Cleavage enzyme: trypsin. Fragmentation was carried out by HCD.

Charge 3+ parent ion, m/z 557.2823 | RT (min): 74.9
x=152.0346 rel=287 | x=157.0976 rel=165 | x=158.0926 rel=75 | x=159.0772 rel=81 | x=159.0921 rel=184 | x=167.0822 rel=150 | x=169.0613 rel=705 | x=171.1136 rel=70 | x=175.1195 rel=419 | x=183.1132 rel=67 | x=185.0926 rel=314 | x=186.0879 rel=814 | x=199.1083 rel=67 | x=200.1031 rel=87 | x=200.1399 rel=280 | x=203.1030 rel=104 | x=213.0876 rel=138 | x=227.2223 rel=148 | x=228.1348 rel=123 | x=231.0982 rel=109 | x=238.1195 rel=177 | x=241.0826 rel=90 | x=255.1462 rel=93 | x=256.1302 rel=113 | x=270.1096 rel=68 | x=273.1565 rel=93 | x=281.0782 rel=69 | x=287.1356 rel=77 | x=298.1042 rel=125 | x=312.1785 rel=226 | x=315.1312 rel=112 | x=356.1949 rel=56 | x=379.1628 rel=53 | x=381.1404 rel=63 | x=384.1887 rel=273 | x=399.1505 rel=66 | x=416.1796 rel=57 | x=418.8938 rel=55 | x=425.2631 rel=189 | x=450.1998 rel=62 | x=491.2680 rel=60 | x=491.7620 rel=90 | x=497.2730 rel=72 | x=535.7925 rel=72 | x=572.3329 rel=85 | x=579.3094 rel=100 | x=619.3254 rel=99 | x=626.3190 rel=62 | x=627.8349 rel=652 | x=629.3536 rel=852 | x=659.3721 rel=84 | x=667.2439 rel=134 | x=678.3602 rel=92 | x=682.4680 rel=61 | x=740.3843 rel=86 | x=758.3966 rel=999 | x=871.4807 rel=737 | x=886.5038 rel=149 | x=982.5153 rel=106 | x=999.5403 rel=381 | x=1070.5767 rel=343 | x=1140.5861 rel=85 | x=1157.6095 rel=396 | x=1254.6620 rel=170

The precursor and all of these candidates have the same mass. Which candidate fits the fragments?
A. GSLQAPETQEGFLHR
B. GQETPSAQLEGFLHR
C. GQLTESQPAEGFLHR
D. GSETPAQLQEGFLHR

Answer: B
Counting the matched b and y ions gives 6 for A, 18 for B, 7 for C and 7 for D.

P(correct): 99%
Labelled peaks: y1 +R (175.12), y2 +H (312.18), y3 +L (425.26), y4 +F (572.33), y5 +G (629.35), y6 +E (758.40), y7 +L (871.48), y8 +Q (999.54), y9 +A (1070.58), y9(2+) (535.79), y10 +S (1157.61), y10(2+) (579.31), y11 +P (1254.66), y11(2+) (627.83), y12(2+) +T (678.36), b2 +GQ (186.09), b3 +E (315.13), b4 +T (416.18), y6-H2O (740.38), y8-NH3 (982.52), y8-H2O(2+) (491.27), y8-NH3(2+) (491.76), y10-NH3 (1140.59), y11-NH3(2+) (619.33), b2-NH3 (169.06), b3-NH3 (298.10), b4-NH3 (399.15), a2 (158.09), a3 (287.14), internal PS-CO (157.10), internal SA (159.08), internal PS-H2O (167.08), internal TP-CO (171.11), internal PS (185.09), internal TP (199.11), internal AQ (200.10), internal ET-CO (203.10), internal ET-H2O (213.09), internal ET (231.10), internal PSA-H2O (238.12), internal PSA (256.13), internal PSAQ (384.19), internal PSAQL (497.27), internal PSAQLE (626.32)